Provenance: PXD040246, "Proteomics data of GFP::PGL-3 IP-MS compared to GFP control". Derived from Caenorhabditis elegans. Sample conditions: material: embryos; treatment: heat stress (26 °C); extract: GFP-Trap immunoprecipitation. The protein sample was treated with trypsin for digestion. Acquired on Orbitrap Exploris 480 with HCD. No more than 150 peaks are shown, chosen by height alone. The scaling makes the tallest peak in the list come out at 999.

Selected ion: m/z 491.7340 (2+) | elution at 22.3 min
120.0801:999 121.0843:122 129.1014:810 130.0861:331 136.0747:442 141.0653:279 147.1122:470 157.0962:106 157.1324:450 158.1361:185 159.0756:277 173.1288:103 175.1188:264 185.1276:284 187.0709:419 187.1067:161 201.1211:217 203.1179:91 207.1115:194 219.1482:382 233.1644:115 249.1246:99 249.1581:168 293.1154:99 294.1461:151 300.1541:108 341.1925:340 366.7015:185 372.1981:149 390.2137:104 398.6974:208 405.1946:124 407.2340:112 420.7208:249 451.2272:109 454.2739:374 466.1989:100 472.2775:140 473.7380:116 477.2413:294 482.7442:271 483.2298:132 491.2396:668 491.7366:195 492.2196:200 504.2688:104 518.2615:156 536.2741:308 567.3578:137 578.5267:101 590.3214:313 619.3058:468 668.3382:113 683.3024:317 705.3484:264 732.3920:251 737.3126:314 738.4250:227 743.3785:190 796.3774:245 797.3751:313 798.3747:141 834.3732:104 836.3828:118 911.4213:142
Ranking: {"ADLM[Oxidation]ELM[Oxidation]K": "99%"}
PTMs: oxidation on M4 and oxidation on M7
Elemental formula: C40H71N9O15S2
Theoretical neutral mass: 981.4511 Da
Precursor mass error: +2.4 ppm
Bond coverage: 7 of 7
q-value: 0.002
Taxon: Caenorhabditis elegans
Observed mass: 981.453 Da
Ions assigned:
147.1122: y1
294.1461: y2
407.2340: y3
536.2741: y4
683.3024: y5
796.3774: y6
398.6974: y6^2
911.4213: y7
187.0709: b2
300.1541: b3
129.1014: y1-H2O
130.0861: y1-NH3
472.2775: y4-CH4SO
518.2615: y4-H2O
619.3058: y5-CH4SO
732.3920: y6-CH4SO
366.7015: y6-CH4SO^2
159.0756: a2